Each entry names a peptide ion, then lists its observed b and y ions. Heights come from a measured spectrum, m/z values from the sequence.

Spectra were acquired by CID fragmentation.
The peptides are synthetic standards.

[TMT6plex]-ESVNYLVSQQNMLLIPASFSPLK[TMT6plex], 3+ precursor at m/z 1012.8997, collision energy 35
- 359.213	1 b1
- 376.276	5 y1
- 489.795	3 y7++
- 538.321	13 y8++
- 545.313	2 b3
- 586.413	14 y3
- 594.863	3 y9++
- 659.356	2 b4
- 673.445	16 y4
- 820.513	7 y5
- 822.419	5 b5
- 894.518	1 y14++
- 907.545	4 y6
- 935.504	6 b6
- 978.582	2 y7
- 1034.572	29 b7
- 1075.635	100 y8
- 1121.604	1 b8
- 1188.719	10 y9
- 1189.671	5 y19++
- 1249.663	3 b9
- 1301.803	3 y10
- 1377.721	2 b10
- 1848.973	2 b14
- 1962.057	9 b15

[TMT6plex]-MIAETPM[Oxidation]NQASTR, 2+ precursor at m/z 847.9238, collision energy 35
- 361.211	75 b1
- 474.295	75 b2
- 545.332	50 b3
- 674.374	100 b4
- 775.422	100 b5
- 920.425	50 y8
- 1021.473	50 y9
- 1221.553	50 y11
- 1334.637	25 y12

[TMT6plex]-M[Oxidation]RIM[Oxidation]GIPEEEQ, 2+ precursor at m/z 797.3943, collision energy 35
- 595.317	29 b8++
- 631.257	100 y5
- 659.838	43 b9++
- 724.360	86 b10++
- 963.532	71 b6

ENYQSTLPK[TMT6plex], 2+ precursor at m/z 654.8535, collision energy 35
- 376.276	4 y1
- 407.156	1 b3
- 473.328	100 y2
- 533.311	4 y7++
- 535.215	2 b4
- 586.413	12 y3
- 590.332	2 y8++
- 622.247	3 b5
- 687.460	9 y4
- 723.294	3 b6
- 774.492	9 y5
- 836.378	22 b7
- 902.551	3 y6

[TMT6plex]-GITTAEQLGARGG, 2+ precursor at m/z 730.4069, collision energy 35
- 287.192	22 b1
- 289.162	2 y3
- 329.685	2 y7++
- 360.199	4 y4
- 400.276	25 b2
- 417.220	12 y5
- 429.725	5 y9++
- 501.323	25 b3
- 530.305	15 y6
- 602.371	22 b4
- 658.363	57 y7
- 664.380	100 b11++
- 673.408	32 b5
- 692.891	34 b12++
- 787.406	16 y8
- 802.451	54 b6
- 858.443	19 y9
- 930.509	38 b7
- 959.490	30 y10
- 1043.593	24 b8
- 1060.538	48 y11
- 1100.615	13 b9
- 1171.652	9 b10
- 1173.622	14 y12

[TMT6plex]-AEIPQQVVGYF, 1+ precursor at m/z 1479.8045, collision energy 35
- 430.250	14 b2
- 543.334	42 b3
- 640.387	2 b4
- 768.445	12 b5
- 896.504	42 b6
- 937.478	33 y8
- 995.572	75 b7
- 1050.562	8 y9
- 1094.641	84 b8
- 1151.662	44 b9
- 1179.604	1 y10
- 1314.725	100 b10

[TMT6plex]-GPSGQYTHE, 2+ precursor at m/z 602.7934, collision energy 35
- 285.119	35 y2
- 287.192	3 b1
- 386.167	13 y3
- 471.276	5 b3
- 528.298	6 b4
- 529.267	70 b8++
- 549.230	13 y4
- 656.357	27 b5
- 734.310	7 y6
- 819.420	42 b6
- 821.342	3 y7
- 918.395	3 y8
- 920.468	100 b7

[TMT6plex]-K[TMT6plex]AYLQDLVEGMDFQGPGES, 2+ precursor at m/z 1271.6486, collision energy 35
- 389.167	3 y4
- 446.188	8 y5
- 574.247	5 y6
- 587.428	11 b1
- 658.465	8 b2
- 721.315	7 y7
- 759.950	22 b9++
- 788.461	14 b10++
- 821.529	13 b3
- 836.342	2 y8
- 853.981	7 b11++
- 911.495	82 b12++
- 934.613	14 b4
- 967.383	1 y9
- 985.029	16 b13++
- 1024.404	6 y10
- 1049.058	100 b14++
- 1062.671	19 b5
- 1077.569	59 b15++
- 1126.095	5 b16++
- 1153.447	9 y11
- 1154.606	10 b17++
- 1177.698	79 b6
- 1219.127	81 b18++
- 1290.782	29 b7
- 1365.599	5 y13
- 1389.851	62 b8
- 1518.893	53 b9
- 1575.915	9 b10
- 1706.955	19 b11
- 1821.982	30 b12
- 1969.051	13 b13

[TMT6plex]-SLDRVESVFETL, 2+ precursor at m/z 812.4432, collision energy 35
- 233.150	2 y2
- 317.202	5 b1
- 430.286	58 b2
- 465.266	16 b6++
- 509.261	11 y4
- 540.290	5 y9++
- 545.313	34 b3
- 558.317	17 b8++
- 597.804	5 y10++
- 608.329	6 y5
- 631.851	45 b9++
- 654.346	12 y11++
- 695.361	11 y6
- 696.372	100 b10++
- 701.414	11 b4
- 746.896	98 b11++
- 800.483	5 b5
- 824.404	2 y7
- 923.472	3 y8
- 929.525	14 b6
- 1016.557	9 b7
- 1079.573	30 y9
- 1115.626	14 b8
- 1194.600	11 y10
- 1262.694	11 b9
- 1307.684	3 y11
- 1391.737	11 b10

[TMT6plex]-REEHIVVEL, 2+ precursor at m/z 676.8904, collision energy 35
- 386.271	1 b1
- 391.211	10 b4++
- 447.753	31 b5++
- 497.288	73 b6++
- 515.314	6 b2
- 546.822	58 b7++
- 572.365	1 y5
- 611.343	100 b8++
- 644.357	31 b3
- 709.424	2 y6
- 781.415	5 b4
- 894.500	4 b5
- 993.568	5 b6
- 1092.636	3 b7